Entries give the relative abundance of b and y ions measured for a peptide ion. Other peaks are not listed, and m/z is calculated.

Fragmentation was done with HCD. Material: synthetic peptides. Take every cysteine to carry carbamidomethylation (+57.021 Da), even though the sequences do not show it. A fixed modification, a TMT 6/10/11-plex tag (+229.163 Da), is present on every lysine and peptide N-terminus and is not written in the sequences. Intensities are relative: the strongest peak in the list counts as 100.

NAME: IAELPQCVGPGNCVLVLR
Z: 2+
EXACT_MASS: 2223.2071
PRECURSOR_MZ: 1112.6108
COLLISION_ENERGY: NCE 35
[1881.967]=14 (y17+)
[1810.930]=6 (y16+)
[1681.888]=14 (y15+)
[1568.804]=80 (y14+)
[1471.751]=5 (y13+)
[1343.692]=12 (y12+)
[1197.650]=7 (b9+)
[1183.662]=10 (y11+)
[1140.628]=10 (b8+)
[1084.593]=29 (y10+)
[1041.560]=10 (b7+)
[1027.572]=13 (y9+)
[930.519]=2 (y8+)
[881.529]=5 (b6+)
[873.497]=2 (y7+)
[784.905]=3 (y14++)
[759.455]=4 (y6+)
[753.471]=2 (b5+)
[656.418]=51 (b4+)
[599.424]=2 (y5+)
[543.334]=100 (b3+)
[500.355]=4 (y4+)
[414.291]=26 (b2+)
[387.271]=4 (y3+)
[343.254]=37 (b1+)
[288.203]=4 (y2+)
[175.119]=16 (y1+)
$$$$

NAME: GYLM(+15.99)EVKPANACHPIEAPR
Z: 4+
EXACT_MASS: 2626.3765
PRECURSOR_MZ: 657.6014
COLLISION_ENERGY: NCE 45
[1332.648]=8 (y12+)
[1235.595]=2 (y11+)
[1164.558]=3 (y10+)
[1050.515]=4 (y9+)
[979.478]=5 (y8+)
[938.485]=3 (b6+)
[845.456]=2 (y13++)
[839.417]=6 (b5+)
[824.960]=1 (b11++)
[819.447]=11 (y7+)
[789.442]=5 (b10++)
[732.420]=1 (b9++)
[710.374]=4 (b4+)
[682.388]=100 (y6+)
[666.828]=2 (y12++)
[648.375]=14 (b7++)
[585.336]=28 (y5+)
[563.339]=31 (b3+)
[472.251]=29 (y4+)
[450.255]=30 (b2+)
[410.227]=1 (y7++)
[343.209]=33 (y3+)
[341.698]=4 (y6++)
[287.192]=13 (b1+)
[272.172]=16 (y2+)
[175.119]=28 (y1+)
$$$$

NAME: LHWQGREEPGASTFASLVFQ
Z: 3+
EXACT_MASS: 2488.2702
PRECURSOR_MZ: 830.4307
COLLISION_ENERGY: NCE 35
[1265.659]=12 (b8+)
[1136.616]=4 (b7+)
[1098.574]=16 (b18++)
[1049.039]=41 (b17++)
[992.497]=100 (b16++)
[948.981]=57 (b15++)
[913.463]=51 (b14++)
[839.929]=61 (b13++)
[811.435]=4 (y7+)
[794.451]=4 (b4+)
[789.405]=26 (b12++)
[745.889]=19 (b11++)
[710.370]=7 (b10++)
[681.859]=3 (b9++)
[666.393]=4 (b3+)
[633.333]=23 (b8++)
[480.313]=12 (b2+)
[397.729]=1 (b4++)
[393.213]=1 (y3+)
[343.254]=25 (b1+)
[294.145]=90 (y2+)
[147.076]=84 (y1+)
$$$$